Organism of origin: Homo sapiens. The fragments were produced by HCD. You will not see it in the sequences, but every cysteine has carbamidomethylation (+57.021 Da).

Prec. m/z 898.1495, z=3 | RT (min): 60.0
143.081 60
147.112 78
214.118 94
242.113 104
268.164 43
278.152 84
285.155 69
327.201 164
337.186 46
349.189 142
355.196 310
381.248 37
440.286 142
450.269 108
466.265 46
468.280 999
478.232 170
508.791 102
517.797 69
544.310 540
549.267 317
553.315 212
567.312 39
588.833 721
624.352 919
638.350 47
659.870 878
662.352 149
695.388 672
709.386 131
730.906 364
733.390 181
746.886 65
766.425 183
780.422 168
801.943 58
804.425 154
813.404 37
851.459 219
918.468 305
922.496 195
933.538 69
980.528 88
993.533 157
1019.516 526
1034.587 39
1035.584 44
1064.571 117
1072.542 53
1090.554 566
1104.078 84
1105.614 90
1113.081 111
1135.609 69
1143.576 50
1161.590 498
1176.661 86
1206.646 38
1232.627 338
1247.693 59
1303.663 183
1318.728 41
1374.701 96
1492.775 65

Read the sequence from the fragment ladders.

The precursor ion at m/z 898.1495 carries charge 3+, so its neutral mass is 2691.427 Da.

y ladder, starting at 19.018 for water plus a proton, read from the C-terminus:
y1 147.112: +128.094 = K
y2 278.152: +131.040 = M
y3 349.189: +71.037 = A
y4 478.232: +129.043 = E
y5 549.267: +71.035 = A
y6 662.352: +113.085 = L/I
y7 733.390: +71.038 = A
y8 804.425: +71.035 = A
y9 918.468: +114.043 = N
y10 1019.516: +101.048 = T
y11 1090.554: +71.038 = A
y12 1161.590: +71.036 = A
y13 1232.627: +71.037 = A
y14 1303.663: +71.036 = A
y15 1374.701: +71.038 = A
Last y -> MH+ (whole peptide): 1317.73 = an open gap

The b series goes from the N-terminus, and its starting value is a proton (1.007):
b ion 242.113: +241.106 = an open gap
b ion 355.196: +113.083 = L/I
b ion 468.280: +113.084 = L/I
b ion 933.538: +465.258 = an open gap
b ion 1034.587: +101.049 = T
b ion 1105.614: +71.027 = A
b ion 1176.661: +71.047 = A
b ion 1247.693: +71.032 = A
b ion 1318.728: +71.035 = A

Reading, N- to C-terminus: <241.106>LL<465.258>TAAAAAAAAATNAALAEAMK (unresolved stretches are given as masses). Mass does not tell L from I, so L stands for either.

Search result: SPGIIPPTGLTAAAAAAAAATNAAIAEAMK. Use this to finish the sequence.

- SPG: calculated 241.106, observed 241.106
- PPTGL: calculated 465.259, observed 465.258
Total: 2691.427 Da calculated, 2691.427 Da from the precursor.

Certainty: 99%
Peak identities:
143.081  internal AA
147.112  y1
214.118  a3
242.113  b3
268.164  internal PGI
278.152  y2
285.155  internal AAAA
327.201  a4
337.186  b4-18
349.189  y3
355.196  b4
381.248  internal PGII
440.286  a5
450.269  b5-18
466.265  internal PPTGL
468.280  b5
478.232  y4
549.267  y5
567.312  internal PPTGLT
662.352  y6
733.390  y7
804.425  y8
918.468  y9
933.538  b10
1019.516  y10
1034.587  b11
1035.584  b11 13C
1072.542  y11-18
1090.554  y11
1104.078  y25-18^2
1105.614  b12
1113.081  y25^2
1143.576  y12-18
1161.590  y12
1176.661  b13
1232.627  y13
1247.693  b14
1303.663  y14
1318.728  b15
1374.701  y15